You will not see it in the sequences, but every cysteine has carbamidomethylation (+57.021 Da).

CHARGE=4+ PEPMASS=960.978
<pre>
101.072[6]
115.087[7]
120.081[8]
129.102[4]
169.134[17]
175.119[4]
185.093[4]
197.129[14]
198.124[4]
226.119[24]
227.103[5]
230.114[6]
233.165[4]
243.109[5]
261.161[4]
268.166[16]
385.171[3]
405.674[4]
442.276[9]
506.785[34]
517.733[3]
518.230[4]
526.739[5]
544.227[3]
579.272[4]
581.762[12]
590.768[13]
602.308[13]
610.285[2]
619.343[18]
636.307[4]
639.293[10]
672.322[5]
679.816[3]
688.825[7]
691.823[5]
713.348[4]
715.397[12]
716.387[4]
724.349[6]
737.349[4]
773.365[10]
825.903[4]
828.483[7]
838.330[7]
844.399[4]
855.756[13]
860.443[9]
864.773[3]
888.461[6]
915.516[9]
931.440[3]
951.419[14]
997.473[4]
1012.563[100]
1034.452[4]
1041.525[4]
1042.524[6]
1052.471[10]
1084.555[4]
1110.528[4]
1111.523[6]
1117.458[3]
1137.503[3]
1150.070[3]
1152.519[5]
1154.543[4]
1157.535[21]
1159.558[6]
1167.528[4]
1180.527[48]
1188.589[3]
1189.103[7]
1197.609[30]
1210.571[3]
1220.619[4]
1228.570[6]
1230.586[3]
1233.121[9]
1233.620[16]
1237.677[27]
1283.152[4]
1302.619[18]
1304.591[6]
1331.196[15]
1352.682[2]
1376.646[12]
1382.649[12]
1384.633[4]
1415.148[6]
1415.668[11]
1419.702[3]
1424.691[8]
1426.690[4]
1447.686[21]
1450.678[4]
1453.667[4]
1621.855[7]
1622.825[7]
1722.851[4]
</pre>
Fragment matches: 175.119: y1+, 442.276: y4+, 602.308: y5+, 715.397: y6+, 828.483: y7+, 915.516: y8+, 1012.563: y9+, 506.785: y9++, 1237.677: y11+, 619.343: y11++, 1352.682: y12+, 1621.855: y15+, 1084.555: y20++, 1197.609: y22++, 1233.121: y23++, 1331.196: y25++, 838.330: b6+, 951.419: b7+, 1052.471: b8+, 526.739: b8++, 1180.527: b9+, 590.768: b9++, 639.293: b10++, 1376.646: b11+, 688.825: b11++, 1447.686: b12+, 724.349: b12++, 931.440: b16++, 1110.528: b19++, 1302.619: b23++, 1415.148: b25++, 1188.589: y22-H2O++, 1189.103: y22-NH3++, 1034.452: b8-H2O+, 517.733: b8-H2O++, 518.230: b8-NH3++, 581.762: b9-H2O++, 679.816: b11-H2O++, 169.134: int(PV-CO), 185.093: int(PS), 197.129: int(PV), 198.124: int(QP-CO), 226.119: int(QP), 227.103: int(PE), 230.114: int(TQ), 233.165: int(FL-CO), 261.161: int(FL), 268.166: int(PVA), 385.171: int(APES), 544.227: int(PESTE), 610.285: int(PTADPQ), 672.322: int(PESTEK), 101.072: imm(Q), 120.081: imm(F), 1233.620: y23++ iso1
Plausible peptides:
  VCRDCFLTQPVAPESTEKTPTADPQPSLLCGPLR, 0.99
Modified residues: only the fixed ones
Elemental formula: C164H266N46O54S3
Bond coverage: 19 of 33
Protein: FYVE, RhoGEF and PH domain-containing protein 3 (FGD3, Q5JSP0)
Species: Homo sapiens
Stretches of unproven order: V1-F6, P13-E14, S15-T16, E17-T19, P20-A22, P24-Q25, G31-L33

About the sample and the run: Organism: Homo sapiens. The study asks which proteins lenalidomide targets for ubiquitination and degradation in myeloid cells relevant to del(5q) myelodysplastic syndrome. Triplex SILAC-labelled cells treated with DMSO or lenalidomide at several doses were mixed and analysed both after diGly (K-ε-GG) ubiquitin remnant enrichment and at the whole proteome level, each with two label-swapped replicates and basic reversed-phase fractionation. Recorded for this sample: extract: whole proteome; method: triplex SILAC (light/medium/heavy), basic reversed-phase fractionation, Q Exactive; silac mix: light DMSO, medium lenalidomide 1 uM, heavy lenalidomide 10 uM; fraction: 12. For digestion, trypsin was used. Which fragmentation method? HCD.